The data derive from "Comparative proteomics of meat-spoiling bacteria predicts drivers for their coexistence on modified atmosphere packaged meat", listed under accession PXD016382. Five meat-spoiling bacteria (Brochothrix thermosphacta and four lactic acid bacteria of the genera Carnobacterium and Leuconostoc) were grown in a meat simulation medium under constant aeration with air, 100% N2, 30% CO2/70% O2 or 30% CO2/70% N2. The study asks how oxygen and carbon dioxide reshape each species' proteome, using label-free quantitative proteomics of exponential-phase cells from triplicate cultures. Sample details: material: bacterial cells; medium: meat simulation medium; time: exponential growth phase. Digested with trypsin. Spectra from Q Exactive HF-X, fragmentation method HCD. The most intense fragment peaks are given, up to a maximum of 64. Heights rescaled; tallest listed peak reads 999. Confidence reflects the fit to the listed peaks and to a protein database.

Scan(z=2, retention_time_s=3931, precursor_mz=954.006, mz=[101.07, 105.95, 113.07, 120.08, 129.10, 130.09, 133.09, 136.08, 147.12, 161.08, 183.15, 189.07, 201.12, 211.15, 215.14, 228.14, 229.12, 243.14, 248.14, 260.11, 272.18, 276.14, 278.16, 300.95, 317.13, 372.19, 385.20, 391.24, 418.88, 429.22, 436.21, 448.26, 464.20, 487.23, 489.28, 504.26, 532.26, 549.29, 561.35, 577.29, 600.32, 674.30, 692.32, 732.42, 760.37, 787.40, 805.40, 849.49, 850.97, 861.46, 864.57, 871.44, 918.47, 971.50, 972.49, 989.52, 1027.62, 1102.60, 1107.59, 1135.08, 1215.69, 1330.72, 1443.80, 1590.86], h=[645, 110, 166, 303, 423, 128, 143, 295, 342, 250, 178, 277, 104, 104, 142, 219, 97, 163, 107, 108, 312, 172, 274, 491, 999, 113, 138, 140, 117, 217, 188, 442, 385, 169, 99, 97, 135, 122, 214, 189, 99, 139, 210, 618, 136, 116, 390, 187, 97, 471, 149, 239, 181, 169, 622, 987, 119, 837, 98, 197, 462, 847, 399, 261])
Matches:
  GMQFLDLIQEGNLGLMK	likely
  GMQFLDLIQEGNIGLMK	long shot
Leucine and isoleucine cannot be told apart here.
Observed mass: 1905.997 Da
Fragment matches under the best match: 101.07 (imm. Q) | 120.08 (imm. F) | 129.10 (y1-18) | 130.09 (y1-17) | 147.12 (y1) | 161.08 (a2) | 189.07 (b2) | 201.12 (int(LD-28)) | 228.14 (int(NL)) | 229.12 (int(LD)) | 248.14 (int(QF-28)) | 260.11 (int(MQ)) | 276.14 (int(QF)) | 278.16 (y2) | 317.13 (b3) | 391.24 (y3) | 436.21 (a4) | 448.26 (y4) | 464.20 (b4) | 489.28 (int(FLDL)) | 561.35 (y5) | 577.29 (b5) | 674.30 (b6-18) | 692.32 (b6) | 732.42 (y7) | 805.40 (b7) | 850.97 (y15-18^2) | 861.46 (y8) | 971.50 (y9-18) | 972.49 (y9-17) | 989.52 (y9) | 1102.60 (y10) | 1215.69 (y11) | 1330.72 (y12) | 1443.80 (y13) | 1590.86 (y14)